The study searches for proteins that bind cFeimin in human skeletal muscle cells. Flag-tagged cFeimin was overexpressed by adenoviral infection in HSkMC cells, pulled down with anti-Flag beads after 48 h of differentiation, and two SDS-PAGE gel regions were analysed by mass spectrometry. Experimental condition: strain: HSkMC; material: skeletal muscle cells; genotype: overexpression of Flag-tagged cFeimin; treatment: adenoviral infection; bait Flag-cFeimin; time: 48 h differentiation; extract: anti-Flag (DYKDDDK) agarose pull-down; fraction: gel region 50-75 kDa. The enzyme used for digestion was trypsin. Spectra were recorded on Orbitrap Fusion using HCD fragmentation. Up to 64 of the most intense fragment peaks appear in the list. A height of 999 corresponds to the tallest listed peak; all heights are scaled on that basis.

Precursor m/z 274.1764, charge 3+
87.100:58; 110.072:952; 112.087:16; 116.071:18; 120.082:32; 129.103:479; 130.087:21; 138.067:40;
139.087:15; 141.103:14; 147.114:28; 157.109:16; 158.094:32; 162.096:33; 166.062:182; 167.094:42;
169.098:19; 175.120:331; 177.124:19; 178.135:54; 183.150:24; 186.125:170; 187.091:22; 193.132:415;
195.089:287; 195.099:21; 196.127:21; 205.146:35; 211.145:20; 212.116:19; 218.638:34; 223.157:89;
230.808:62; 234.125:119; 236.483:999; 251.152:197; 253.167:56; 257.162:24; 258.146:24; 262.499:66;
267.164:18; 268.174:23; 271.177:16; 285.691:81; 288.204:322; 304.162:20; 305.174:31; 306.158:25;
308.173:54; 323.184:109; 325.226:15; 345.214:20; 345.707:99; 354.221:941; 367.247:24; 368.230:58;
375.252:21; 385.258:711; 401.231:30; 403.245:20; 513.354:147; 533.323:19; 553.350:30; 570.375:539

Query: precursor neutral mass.
819.507 Da; that is (m/z − 1.00728) times 3.

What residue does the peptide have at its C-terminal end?
Arginine (R)

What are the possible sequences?
LHGKPIR, 99%

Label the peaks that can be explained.
110.072 (imm H) | 112.087 (imm R-NH3) | 157.109 (y1-H2O) | 158.094 (y1-NH3) | 167.094 (internal-HG-CO) | 175.120 (y1) | 183.150 (internal-PI-CO) | 186.125 (internal-GK) | 193.132 (y3++) | 195.089 (internal-HG) | 211.145 (internal-PI) | 218.638 (b4++) | 223.157 (a2) | 236.483 (y6+++) | 251.152 (b2) | 267.164 (b5++) | 268.174 (prec-H2O+++) | 271.177 (y2-NH3) | 285.691 (y5++) | 288.204 (y2) | 308.173 (b3) | 323.184 (internal-HGK) | 345.707 (y6-NH3++) | 354.221 (y6++) | 367.247 (y3-H2O) | 368.230 (y3-NH3) | 385.258 (y3) | 513.354 (y4) | 533.323 (b5) | 553.350 (y5-NH3) | 570.375 (y5)